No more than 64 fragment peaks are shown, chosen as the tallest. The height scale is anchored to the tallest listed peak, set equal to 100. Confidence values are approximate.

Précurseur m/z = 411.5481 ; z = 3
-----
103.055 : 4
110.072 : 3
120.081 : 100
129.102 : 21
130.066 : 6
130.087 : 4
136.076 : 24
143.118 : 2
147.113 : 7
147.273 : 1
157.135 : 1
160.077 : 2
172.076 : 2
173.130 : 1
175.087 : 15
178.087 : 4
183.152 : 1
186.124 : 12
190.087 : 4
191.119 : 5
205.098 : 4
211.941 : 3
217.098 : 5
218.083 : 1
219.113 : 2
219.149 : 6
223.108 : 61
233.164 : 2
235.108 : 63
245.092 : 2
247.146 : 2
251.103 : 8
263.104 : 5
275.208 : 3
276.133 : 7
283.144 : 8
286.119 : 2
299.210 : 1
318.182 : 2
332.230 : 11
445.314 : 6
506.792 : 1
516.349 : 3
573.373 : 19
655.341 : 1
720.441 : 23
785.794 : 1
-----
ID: DFSYFGALGKK
P(correct): 0.99
Mods: none
Formula: C59H85N13O16
Error: -1.0 ppm
Intensity explained: 81%
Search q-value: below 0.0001
Protein: Redox-sensing transcriptional repressor Rex (rex, O05521)
Residues: 53-63
Taxon: Bacillus subtilis
Precursor neutral mass: 1231.622 Da
Order not shown by the fragments: D1-F2, S3-Y4
Interpreted peaks: [(120.081, "F immonium"), (129.102, "y1-18"), (130.087, "y1-17"), (136.076, "Y immonium"), (147.113, "y1"), (186.124, "int(GK)"), (205.098, "int(FG)"), (223.108, "int(SY-28)"), (235.108, "a2"), (245.092, "b2-18"), (251.103, "int(SY)"), (263.104, "b2"), (275.208, "y2"), (276.133, "int(FGA)"), (299.210, "int(LGK)"), (332.230, "y3"), (445.314, "y4"), (516.349, "y5"), (573.373, "y6"), (720.441, "y7")]

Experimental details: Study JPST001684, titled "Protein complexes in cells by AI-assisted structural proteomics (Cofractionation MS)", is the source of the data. Taxonomy: Bacillus subtilis subsp. subtilis str. 168. Conditions of this sample: strain: 168. Cleavage enzyme: trypsin. The measurements were made on Q Exactive.